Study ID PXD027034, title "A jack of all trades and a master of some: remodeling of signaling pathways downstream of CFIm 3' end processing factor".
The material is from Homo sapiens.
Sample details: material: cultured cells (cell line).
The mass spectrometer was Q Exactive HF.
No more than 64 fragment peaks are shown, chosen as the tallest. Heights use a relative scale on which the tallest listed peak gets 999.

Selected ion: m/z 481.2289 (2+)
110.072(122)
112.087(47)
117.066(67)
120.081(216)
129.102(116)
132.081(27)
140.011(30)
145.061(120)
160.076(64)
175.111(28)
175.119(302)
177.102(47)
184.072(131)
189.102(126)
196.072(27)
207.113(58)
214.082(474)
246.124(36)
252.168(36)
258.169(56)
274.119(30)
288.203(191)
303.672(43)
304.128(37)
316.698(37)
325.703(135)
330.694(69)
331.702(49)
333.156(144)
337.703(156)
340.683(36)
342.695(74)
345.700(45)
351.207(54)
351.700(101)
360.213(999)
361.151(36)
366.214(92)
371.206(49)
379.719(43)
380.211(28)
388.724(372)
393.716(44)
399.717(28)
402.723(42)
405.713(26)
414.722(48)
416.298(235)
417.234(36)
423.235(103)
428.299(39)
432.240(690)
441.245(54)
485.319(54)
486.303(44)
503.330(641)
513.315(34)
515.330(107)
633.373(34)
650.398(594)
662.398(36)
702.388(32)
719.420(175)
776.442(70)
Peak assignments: 112.087 immonium R-NH3, 117.066 a2, 120.081 immonium F, 145.061 b2, 175.119 y1, 214.082 b3-H3PO4, 252.168 y4++, 316.698 y5-H2O++, 325.703 y5++, 360.213 y6-H3PO4++, 361.151 b4-H3PO4, 388.724 y7-H3PO4++, 432.240 precursor-H3PO4++, 485.319 y4-H2O, 486.303 y4-NH3, 503.330 y4, 633.373 y5-NH3, 650.398 y5, 719.420 y6-H3PO4, 776.442 y7-H3PO4
Proposed sequence: SGS[Phospho]FLKSR
Assignment confidence: firm, 99%
Could also be: none close
Modified residues: phosphorylation on S3
Chemical formula: C38H65N12O15P
Calculated mass: 960.4430 Da
Mass error: +0.3 ppm
Explained intensity: 63%
Backbone bonds with an ion: 4 of 7
Order not shown by the fragments: S1-G2, L5-S7